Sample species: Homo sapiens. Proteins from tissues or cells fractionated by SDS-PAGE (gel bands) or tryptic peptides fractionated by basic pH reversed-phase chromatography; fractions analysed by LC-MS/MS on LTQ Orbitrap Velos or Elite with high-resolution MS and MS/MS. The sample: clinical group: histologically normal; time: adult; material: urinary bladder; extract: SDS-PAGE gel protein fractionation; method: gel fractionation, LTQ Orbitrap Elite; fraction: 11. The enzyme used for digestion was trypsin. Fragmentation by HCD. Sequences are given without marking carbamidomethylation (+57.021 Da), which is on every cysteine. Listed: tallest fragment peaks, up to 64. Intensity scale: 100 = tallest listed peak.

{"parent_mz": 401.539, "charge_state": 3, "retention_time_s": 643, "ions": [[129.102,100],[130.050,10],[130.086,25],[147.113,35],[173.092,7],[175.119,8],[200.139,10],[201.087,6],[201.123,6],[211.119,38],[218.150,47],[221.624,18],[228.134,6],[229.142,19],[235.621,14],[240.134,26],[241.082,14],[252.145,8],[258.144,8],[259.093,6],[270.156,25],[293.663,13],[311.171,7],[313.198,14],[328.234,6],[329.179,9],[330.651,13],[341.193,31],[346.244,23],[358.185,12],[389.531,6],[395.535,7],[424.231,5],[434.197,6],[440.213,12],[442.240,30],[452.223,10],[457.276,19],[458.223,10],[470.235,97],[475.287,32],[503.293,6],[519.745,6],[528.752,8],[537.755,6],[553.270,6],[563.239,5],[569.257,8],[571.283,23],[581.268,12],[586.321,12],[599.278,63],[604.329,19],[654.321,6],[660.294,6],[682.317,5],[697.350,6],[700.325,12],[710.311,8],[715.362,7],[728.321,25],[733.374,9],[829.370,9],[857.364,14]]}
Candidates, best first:
1) (ac)-ARAEEEEKAK, probability 99%
Modifications: acetylation on the N-terminus | Molecular formula: C49H83N15O20 | Calculated monoisotopic mass: 1201.5939 Da | Bond coverage: 8 of 9 | Source protein: Caldesmon (CALD1, Q05682) | Location: 373-382 | Order not fixed by the main ion series: A1-R2
Ions assigned: y1-H2O 129.10, y1-NH3 130.09, y1 147.11, internal AE-CO 173.09, y2-H2O 200.14, internal AE 201.09, y2-NH3 201.12, y2 218.15, y4-H2O²⁺ 229.14, b4²⁺ 235.62, internal EK-H2O 240.13, internal EE-H2O 241.08, b2-H2O 252.15, internal EK 258.14, internal EE 259.09, b2 270.16, y5-H2O²⁺ 293.66, internal EKA-H2O 311.17, a3 313.20, y3-H2O 328.23, internal EKA 329.18, b3 341.19, y3 346.24, y6-H2O²⁺ 358.19, precursor-H2O³⁺ 395.54, a4 442.24, b4-H2O 452.22, y4-H2O 457.28, y8-H2O²⁺ 458.22, b4 470.24, y4 475.29, b9-H2O²⁺ 519.75, b9²⁺ 528.75, a5 571.28, b5-H2O 581.27, y5-H2O 586.32, b5 599.28, y5 604.33, a6 700.33, b6-H2O 710.31, y6-H2O 715.36, b6 728.32, y6 733.37, a7 829.37, b7 857.36